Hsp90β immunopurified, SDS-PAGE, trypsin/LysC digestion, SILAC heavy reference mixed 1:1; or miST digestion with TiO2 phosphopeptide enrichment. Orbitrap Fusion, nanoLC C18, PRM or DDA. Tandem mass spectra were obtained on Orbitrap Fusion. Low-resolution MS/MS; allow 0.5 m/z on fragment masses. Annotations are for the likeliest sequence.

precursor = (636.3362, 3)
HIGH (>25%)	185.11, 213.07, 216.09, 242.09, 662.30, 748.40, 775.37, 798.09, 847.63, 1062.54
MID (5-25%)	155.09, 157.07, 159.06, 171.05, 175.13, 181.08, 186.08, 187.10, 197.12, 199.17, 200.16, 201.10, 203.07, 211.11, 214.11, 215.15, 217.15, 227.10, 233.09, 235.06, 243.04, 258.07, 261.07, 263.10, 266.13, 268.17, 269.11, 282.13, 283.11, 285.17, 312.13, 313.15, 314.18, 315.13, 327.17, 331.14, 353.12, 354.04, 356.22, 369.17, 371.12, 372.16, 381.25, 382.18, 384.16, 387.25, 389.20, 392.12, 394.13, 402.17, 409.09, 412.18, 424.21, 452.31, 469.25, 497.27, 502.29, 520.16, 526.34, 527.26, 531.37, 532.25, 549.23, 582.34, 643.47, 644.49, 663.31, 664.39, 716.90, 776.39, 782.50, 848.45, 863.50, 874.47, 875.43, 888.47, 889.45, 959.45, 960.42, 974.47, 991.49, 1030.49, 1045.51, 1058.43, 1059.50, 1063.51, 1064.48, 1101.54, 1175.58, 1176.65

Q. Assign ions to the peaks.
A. y1 at 155.09, a2 at 185.11, b2 at 213.07, y2-NH3 at 266.13, y2 at 283.11, y3-H2O at 394.13, y3 at 412.18, y4 at 527.26, y9 2+ at 532.25, y5 at 663.31, y5 M+1 at 664.39, y12 2+ at 716.90, b13 2+ at 748.40, y6 at 776.39, y13 2+ at 782.50, y7 at 863.50, y8-NH3 at 974.47, y8 at 991.49, y9-NH3 at 1045.51, y9 at 1062.54, y9 M+1 at 1063.51, y10 at 1175.58, y10 M+1 at 1176.65

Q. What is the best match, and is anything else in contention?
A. LVMMEQIAQSLK(+8.01)DEQK(+8.01) (firm)

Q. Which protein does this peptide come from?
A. Conserved oligomeric Golgi complex subunit 3 (COG3, Q96JB2), residues 492 to 507.

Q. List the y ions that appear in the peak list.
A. y1, y2, y3, y4, y5, y6, y7, y8, y9, y10, y12 and y13.

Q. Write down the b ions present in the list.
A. b2 and b13.

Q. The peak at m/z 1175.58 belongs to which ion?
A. m/z 1175.58 is assigned as y10, that is, the last 10 residues (IAQSLKDEQK), charge 1+.